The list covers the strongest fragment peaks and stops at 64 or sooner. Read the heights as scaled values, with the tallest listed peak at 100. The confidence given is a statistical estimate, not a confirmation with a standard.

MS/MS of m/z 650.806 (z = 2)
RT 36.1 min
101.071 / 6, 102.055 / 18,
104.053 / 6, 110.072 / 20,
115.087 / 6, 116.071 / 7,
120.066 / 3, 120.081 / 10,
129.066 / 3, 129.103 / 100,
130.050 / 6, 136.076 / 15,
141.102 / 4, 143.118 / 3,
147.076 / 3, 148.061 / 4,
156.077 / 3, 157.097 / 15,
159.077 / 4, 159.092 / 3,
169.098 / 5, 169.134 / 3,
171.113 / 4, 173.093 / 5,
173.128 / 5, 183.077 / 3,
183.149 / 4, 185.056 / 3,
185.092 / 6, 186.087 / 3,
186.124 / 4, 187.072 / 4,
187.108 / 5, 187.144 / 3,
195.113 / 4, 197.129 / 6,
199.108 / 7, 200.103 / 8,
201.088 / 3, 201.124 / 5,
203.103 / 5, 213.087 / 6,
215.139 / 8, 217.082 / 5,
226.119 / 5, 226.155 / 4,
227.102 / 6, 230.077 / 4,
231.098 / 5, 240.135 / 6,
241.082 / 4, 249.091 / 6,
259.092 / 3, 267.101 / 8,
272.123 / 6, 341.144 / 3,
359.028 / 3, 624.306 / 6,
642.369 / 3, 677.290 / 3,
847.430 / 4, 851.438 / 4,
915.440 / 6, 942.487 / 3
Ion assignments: 120.066 = y1; 267.101 = y2; 624.306 = y5; 915.440 = y8; 157.097 = b2; 272.123 = b3; 102.055 = y1-18; 203.103 = y2-64; 249.091 = y2-18; 851.438 = y8-64; 129.103 = a2; 230.077 = internal DN; 104.053 = imm. M; 110.072 = imm. H; 120.081 = imm. F
Match: GVDNPGHPFIM[Oxidation]T, probability 0.98
Mods: oxidation on M11 | Intensity explained: 49% | Backbone bonds with an ion: 6 of 11 | From protein: creatine kinase (C7ASM1) | Observed mass: 1299.597 Da | Order taken from the database: G1-V2, P5-H7, P8-I10

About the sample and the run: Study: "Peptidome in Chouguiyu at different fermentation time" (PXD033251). Sample species: Siniperca chuatsi. Conditions of this sample: material: fermented fish (Chouguiyu); treatment: spontaneous fermentation; time: 8 days fermentation; extract: peptide extract (0.01 M HCl, ethanol deproteinised). Digestion: none; peptides measured without protease treatment. MS instrument: Q Exactive HF | fragmentation: HCD.